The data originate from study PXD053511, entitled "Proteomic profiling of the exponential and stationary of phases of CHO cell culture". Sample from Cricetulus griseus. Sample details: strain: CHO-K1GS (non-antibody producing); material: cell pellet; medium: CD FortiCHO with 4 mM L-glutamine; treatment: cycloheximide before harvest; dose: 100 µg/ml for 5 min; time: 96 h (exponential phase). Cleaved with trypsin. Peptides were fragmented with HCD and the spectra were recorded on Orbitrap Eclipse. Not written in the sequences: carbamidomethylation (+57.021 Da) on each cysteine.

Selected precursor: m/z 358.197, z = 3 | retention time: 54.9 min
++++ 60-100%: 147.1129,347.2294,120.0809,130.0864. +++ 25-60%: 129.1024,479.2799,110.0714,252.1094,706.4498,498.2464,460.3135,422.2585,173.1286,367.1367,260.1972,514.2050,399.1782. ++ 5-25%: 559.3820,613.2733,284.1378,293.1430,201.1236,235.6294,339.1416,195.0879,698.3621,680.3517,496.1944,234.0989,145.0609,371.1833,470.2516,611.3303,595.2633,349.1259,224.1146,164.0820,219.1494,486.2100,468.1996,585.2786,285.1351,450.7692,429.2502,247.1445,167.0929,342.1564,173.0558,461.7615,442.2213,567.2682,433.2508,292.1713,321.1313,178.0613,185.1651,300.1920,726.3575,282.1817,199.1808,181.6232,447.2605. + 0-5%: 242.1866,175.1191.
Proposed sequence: [Gln->pyro-Glu]-QGTM[Oxidation]PVSLLK
Confidence: 0.85
Other contenders: anything else (prob. 0.15)
Modified residues: cyclisation to pyroglutamate on the N-terminus and oxidation on M4 | Molecular formula: C47H81N11O15S | Calculated mass: 1071.5634 Da | Intensity explained: 25% | Backbone bonds with an ion: 4 of 9 | Protein match: Nucleoporin Nup43 (Nup43, A0A061IIZ7)
Peak annotations:
y1	147.11
y2	260.20
y4	460.31
y5	559.38
y1-H2O	129.10
y1-NH3	130.09
y2-H2O	242.19
internal VSL-H2O	282.18
internal VSL	300.19